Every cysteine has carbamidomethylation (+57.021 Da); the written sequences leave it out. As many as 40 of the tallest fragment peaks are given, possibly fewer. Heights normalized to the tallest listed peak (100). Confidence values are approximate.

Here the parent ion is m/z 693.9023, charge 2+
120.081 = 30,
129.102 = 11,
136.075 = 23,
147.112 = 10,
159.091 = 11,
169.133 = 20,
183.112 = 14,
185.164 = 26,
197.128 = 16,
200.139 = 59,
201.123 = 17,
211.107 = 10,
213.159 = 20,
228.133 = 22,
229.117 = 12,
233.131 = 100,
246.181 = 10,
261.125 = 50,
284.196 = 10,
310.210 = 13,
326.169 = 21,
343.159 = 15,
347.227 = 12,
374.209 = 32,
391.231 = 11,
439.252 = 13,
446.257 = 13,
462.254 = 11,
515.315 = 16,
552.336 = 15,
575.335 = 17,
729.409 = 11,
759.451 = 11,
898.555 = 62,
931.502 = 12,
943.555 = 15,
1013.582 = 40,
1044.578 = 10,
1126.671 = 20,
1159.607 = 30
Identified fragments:
147.112: y1 +K
347.227: y3 +SL
462.254: y4 +D
575.335: y5 +L
898.555: y8 +PLI
1013.582: y9 +D
1126.671: y10 +L
261.125: b2 +M(+15.99)L
374.209: b3 +L
129.102: y1-18
197.128: b2-64
310.210: b3-64
233.131: a2
183.112: internal SL-18
201.123: internal SL
229.117: internal LD
326.169: internal LDP
439.252: internal LLDP
552.336: internal PLILD
Candidate: M(+15.99)LLDPLILDSLK (confidence 50%); M(+15.99)LIDPLILDSLK (confidence 50%)
I/L variants: identical fragment masses.

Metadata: Organisms in this study: Dictyostelium discoideum and Salmonella enterica subsp. enterica serovar Typhimurium str. 14028S. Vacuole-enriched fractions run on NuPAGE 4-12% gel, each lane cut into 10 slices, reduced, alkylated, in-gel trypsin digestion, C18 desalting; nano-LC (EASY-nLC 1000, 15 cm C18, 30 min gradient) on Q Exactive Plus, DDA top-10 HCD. Sample details: fraction: gel slice 2. Enzyme used for proteolysis: trypsin. Fragmentation was done with HCD.